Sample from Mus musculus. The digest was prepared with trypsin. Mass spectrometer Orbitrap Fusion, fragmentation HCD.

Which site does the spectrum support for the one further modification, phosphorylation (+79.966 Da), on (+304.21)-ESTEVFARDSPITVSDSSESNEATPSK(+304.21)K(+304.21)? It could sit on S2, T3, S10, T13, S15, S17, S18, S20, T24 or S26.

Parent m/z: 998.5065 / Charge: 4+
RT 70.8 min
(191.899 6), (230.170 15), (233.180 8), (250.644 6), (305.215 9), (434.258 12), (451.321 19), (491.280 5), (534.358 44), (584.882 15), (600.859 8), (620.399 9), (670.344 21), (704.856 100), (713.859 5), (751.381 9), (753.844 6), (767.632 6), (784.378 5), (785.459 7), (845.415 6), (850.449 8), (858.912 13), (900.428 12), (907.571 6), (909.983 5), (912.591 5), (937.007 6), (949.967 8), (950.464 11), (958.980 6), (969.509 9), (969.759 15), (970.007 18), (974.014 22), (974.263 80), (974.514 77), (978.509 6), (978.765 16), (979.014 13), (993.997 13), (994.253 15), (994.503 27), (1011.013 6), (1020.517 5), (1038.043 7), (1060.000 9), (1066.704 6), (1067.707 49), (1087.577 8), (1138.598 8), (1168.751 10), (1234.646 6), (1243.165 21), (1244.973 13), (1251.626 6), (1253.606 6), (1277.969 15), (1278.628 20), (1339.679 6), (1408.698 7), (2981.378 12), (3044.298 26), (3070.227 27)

Site assignment: S10 ((+304.21)-ESTEVFARDS(+79.97)PITVSDSSESNEATPSK(+304.21)K(+304.21)). b10^2+ at 753.844, b12^2+ at 858.912 and y18^2+ at 1243.165 will fit S10 but will not fit T13. Localization to S10 is in line with b12^2+ at 858.912, y15^2+ at 1087.577 and y18^2+ at 1243.165; localization to S15 is not. Placement on S10 fits b9^2+ at 670.344, b4 at 751.381 and b5 at 850.449; placement on T3 does not.

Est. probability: 99%
Fragment matches: [(305.215, "cleaved tag"), (434.258, "b1"), (451.321, "y1"), (534.358, "y4^2+"), (584.882, "y5^2+"), (620.399, "y6^2+"), (670.344, "b9^2+"), (704.856, "b10-H3PO4^2+"), (751.381, "b4"), (753.844, "b10^2+"), (785.459, "y9^2+"), (850.449, "b5"), (858.912, "b12^2+"), (900.428, "b13-H2O^2+"), (909.983, "b14-H3PO4^2+"), (937.007, "y12^2+"), (949.967, "b14-H2O^2+"), (950.464, "b14-NH3^2+"), (974.014, "parent-H3PO4^4+"), (974.263, "parent-H3PO4^4+ isotope"), (974.514, "parent-H3PO4^4+ 2nd isotope"), (993.997, "parent-H2O^4+"), (994.253, "parent-NH3^4+"), (994.503, "parent-NH3^4+ isotope"), (1011.013, "b16-H3PO4^2+"), (1038.043, "y14^2+"), (1060.000, "b16^2+"), (1067.707, "y4"), (1087.577, "y15^2+"), (1168.751, "y5"), (1234.646, "y18-NH3^2+"), (1243.165, "y18^2+"), (1339.679, "b9"), (1408.698, "b10-H3PO4")]